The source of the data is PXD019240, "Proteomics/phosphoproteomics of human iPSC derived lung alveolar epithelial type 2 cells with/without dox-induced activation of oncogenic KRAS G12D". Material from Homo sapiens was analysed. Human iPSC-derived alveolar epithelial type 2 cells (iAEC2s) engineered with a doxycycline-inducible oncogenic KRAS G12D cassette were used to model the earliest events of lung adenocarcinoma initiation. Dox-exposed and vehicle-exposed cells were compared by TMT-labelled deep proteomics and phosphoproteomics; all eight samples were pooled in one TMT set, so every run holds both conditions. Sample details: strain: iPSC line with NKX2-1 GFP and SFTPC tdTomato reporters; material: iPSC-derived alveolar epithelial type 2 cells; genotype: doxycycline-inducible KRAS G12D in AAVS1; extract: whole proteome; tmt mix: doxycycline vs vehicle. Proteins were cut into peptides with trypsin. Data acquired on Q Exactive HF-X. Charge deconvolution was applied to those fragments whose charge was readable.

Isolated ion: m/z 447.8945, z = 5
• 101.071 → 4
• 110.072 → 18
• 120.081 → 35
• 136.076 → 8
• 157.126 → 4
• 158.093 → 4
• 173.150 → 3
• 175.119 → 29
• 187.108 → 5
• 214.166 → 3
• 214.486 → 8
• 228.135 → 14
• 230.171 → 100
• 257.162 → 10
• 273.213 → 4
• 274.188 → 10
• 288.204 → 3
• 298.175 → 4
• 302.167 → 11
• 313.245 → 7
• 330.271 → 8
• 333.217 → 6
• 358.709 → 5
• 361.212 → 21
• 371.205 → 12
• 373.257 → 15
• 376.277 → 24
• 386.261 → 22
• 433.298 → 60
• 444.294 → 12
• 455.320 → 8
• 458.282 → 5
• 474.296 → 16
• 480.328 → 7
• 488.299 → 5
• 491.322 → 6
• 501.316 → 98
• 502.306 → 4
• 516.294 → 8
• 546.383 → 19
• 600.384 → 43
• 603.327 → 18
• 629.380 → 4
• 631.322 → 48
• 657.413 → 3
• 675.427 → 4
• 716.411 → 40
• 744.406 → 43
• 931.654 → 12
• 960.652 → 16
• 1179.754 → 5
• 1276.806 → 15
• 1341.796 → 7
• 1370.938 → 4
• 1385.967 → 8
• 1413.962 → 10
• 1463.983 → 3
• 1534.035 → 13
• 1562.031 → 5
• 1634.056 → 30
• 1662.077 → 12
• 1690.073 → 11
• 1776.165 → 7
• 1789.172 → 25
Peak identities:
m/z 376.277: y1 +K[TMT6plex]
m/z 433.298: y2 +G
m/z 546.383: y3 +L
m/z 675.427: y4 +E
m/z 1179.754: y6 +K[TMT6plex]F
m/z 1276.806: y7 +P
m/z 1634.056: y8 +K[TMT6plex]
m/z 480.328: b4++
m/z 1413.962: b6 +PK[TMT6plex]
m/z 1690.073: b8 +FE
m/z 657.413: y4-H2O
m/z 1385.967: a6
m/z 1662.077: a8
m/z 444.294: p-H2O^5
m/z 120.081: imm F
m/z 230.171: cleaved tag
What it could be:
* MLK[TMT6plex]K[TMT6plex]PK[TMT6plex]FELGK[TMT6plex], 0.99
Modifications: a TMT 6/10/11-plex tag on K3, a TMT 6/10/11-plex tag on K4, a TMT 6/10/11-plex tag on K6 and a TMT 6/10/11-plex tag on K11 | Precursor error: +0.1 ppm | Bond coverage: 8 of 10 | Species: Homo sapiens | Order taken from the database: M1-K3